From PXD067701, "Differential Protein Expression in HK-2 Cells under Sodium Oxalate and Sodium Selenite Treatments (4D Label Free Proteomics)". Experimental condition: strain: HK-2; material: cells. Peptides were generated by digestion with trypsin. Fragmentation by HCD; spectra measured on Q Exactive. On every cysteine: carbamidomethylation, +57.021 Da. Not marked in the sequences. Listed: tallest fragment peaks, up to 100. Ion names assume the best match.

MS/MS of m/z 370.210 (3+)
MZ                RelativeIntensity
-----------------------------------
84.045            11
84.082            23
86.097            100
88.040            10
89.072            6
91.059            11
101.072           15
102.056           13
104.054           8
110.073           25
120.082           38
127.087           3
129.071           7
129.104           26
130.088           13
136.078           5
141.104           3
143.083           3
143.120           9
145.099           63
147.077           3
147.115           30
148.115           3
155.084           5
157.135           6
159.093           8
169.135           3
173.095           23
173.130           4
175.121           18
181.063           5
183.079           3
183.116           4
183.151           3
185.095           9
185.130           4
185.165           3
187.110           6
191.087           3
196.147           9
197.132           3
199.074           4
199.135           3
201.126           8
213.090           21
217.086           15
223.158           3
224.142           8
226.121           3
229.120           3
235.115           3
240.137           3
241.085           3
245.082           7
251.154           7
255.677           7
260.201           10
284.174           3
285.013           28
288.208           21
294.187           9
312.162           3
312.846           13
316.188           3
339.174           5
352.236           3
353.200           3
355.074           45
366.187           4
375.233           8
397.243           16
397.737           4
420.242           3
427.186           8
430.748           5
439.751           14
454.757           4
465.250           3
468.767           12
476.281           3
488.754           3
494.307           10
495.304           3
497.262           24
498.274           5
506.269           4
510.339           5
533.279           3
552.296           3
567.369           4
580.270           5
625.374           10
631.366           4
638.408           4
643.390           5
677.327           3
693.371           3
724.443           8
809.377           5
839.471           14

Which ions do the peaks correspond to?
{"147.115": "y1+", "260.201": "y2+", "199.135": "y3++", "510.339": "y4+", "255.677": "y4++", "625.374": "y5+", "724.443": "y6+", "839.471": "y7+", "420.242": "y7++", "468.767": "y8++", "312.846": "y8+++", "173.095": "b2+", "129.104": "y1-H2O+", "130.088": "y1-NH3+", "155.084": "b2-H2O+", "145.099": "a2+", "312.162": "int. PDV", "427.186": "int. PDVD", "465.250": "int. VDLH", "84.082": "Imm-K-NH3", "86.097": "Imm-L/I", "88.040": "Imm-D", "110.073": "Imm-H"}

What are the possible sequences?
TAPDVDLHLK
Match confidence: very high, 99%
Not ruled out: none in contention